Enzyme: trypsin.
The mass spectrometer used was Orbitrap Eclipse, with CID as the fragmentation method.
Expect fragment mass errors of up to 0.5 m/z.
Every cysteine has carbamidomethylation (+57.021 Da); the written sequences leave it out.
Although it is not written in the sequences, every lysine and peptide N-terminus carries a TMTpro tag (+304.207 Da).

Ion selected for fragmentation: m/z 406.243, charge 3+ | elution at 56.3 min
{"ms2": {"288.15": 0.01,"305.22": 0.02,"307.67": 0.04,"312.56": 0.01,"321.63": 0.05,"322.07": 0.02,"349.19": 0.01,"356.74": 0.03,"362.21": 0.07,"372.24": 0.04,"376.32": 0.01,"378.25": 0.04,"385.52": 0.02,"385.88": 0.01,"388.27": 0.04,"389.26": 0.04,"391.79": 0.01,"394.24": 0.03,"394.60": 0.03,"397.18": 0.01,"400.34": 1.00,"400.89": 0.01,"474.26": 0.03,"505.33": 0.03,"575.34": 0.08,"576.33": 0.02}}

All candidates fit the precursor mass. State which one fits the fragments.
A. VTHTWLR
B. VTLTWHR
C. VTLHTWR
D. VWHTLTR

Option A.

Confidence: 0.98
Peak assignments: p-H2O^3+ at 400.34, y4 at 575.34, b4^2+ at 372.24, y3 at 474.26, b2 at 505.33, y5^2+ at 356.74, y4 13C at 576.33